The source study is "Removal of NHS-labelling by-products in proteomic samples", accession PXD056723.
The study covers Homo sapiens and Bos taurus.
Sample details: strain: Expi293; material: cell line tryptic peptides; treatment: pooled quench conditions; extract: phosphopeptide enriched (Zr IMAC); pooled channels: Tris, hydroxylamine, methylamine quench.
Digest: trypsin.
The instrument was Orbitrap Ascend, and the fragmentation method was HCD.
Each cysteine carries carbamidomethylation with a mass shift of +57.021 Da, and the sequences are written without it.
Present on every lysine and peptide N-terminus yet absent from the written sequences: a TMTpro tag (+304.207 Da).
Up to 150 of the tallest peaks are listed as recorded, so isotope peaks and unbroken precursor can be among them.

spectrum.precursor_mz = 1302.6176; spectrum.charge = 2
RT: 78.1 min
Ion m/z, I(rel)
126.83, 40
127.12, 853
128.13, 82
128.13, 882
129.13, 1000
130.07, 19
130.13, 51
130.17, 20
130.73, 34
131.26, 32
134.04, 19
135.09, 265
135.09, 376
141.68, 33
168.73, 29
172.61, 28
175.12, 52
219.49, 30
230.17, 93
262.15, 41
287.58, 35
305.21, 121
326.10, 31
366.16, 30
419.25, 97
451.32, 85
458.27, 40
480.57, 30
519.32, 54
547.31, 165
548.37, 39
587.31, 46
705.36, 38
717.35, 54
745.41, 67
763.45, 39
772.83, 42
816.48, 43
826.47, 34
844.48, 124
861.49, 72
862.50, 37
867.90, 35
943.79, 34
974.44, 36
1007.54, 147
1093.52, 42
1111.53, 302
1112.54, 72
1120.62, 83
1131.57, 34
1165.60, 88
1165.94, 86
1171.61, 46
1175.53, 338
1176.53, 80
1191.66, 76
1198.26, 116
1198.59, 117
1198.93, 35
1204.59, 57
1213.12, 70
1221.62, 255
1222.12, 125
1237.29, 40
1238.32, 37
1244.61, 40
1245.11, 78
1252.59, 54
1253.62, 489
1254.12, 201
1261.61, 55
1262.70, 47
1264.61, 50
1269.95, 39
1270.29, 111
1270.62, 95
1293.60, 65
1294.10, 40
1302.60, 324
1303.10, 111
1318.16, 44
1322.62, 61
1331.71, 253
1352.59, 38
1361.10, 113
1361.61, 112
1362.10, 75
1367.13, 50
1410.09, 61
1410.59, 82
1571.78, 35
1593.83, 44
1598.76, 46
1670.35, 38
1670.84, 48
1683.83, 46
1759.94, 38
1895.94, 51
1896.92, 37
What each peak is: {"127.12": "reporter ion", "128.13": "reporter ion", "128.13": "reporter ion", "129.13": "reporter ion", "130.13": "reporter ion", "175.12": "y1", "262.15": "y2", "305.21": "whole tag", "419.25": "b1", "458.27": "y4-CH4SO", "519.32": "a2", "547.31": "b2", "587.31": "y5-CH4SO", "745.41": "b4", "826.47": "b5-H2O", "844.48": "b5", "1007.54": "b6", "1111.53": "y10-CH4SO", "1112.54": "y10-CH4SO+i", "1120.62": "b7", "1175.53": "y10", "1176.53": "y10+i", "1191.66": "b8", "1253.62": "p-H3PO4^2", "1254.12": "p-H3PO4^2+i", "1262.70": "b9", "1270.62": "p-CH4SO^2", "1293.60": "p-H2O^2", "1294.10": "p-H2O^2+i", "1331.71": "b10-H3PO4"}
Candidate sequences:
1. NQPTVYIAAS(ph)PPNTDELM(ox)SR	0.99
Calculated mass: 2603.2263 Da; Backbone bonds with an ion: 11 of 19; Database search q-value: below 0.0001; From protein: TGF-beta-activated kinase 1 and MAP3K7-binding protein 2 (TAB2, Q9NYJ8); Residues: 363-382; Protein's organism: Homo sapiens